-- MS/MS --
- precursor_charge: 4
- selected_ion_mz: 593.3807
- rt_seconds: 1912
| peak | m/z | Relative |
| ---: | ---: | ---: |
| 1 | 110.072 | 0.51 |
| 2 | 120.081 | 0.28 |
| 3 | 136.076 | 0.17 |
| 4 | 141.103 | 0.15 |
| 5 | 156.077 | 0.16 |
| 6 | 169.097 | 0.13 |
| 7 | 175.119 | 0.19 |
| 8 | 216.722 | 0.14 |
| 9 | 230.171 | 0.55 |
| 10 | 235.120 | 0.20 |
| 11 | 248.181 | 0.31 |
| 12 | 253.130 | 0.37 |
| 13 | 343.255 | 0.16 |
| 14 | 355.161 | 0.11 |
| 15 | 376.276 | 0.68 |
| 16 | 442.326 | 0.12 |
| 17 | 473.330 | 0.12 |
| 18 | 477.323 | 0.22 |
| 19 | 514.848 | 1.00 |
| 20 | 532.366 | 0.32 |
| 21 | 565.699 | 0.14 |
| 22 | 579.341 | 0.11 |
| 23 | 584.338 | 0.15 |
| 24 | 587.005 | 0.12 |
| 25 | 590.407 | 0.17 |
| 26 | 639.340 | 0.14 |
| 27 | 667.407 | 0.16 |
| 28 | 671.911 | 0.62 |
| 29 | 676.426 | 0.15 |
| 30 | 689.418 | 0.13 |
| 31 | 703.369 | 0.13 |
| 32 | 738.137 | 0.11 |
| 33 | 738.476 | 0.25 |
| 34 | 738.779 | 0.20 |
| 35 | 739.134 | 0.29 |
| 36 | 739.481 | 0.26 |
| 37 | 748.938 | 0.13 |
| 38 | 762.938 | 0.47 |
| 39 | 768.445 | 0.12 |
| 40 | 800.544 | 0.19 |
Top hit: [TMT6plex]-IVYAPPK[TMT6plex]DPTK[TMT6plex]PK[TMT6plex]
How sure: very high
Modifications: a TMT 6/10/11-plex tag on the N-terminus, a TMT 6/10/11-plex tag on K7, a TMT 6/10/11-plex tag on K11 and a TMT 6/10/11-plex tag on K13
Calculated monoisotopic mass: 2369.4858 Da
Precursor mass error: +3.3 ppm
Explained intensity: 39%
Bonds covered: 6 of 12
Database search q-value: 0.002
Order taken from the database: Y3-A4, P5-D8, P9-K11
What each peak is: 376.276 y1 | 473.330 y2 | 514.848 y5(2+) | 565.699 y9(3+) | 343.255 b1 | 442.326 b2 | 676.426 b4 | 671.911 b8(2+) | 768.445 internal PK[TMT6plex]DPT | 136.076 Imm-Y | 230.171 cleaved tag

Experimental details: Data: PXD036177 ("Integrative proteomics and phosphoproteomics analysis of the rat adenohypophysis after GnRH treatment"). The sample was taken from Rattus norvegicus. Sample conditions: material: adenohypophysis; multiplexed conditions: negative control and GnRH (gonadorelin) treated. The sample was digested using trypsin. These are HCD spectra acquired on Q Exactive HF.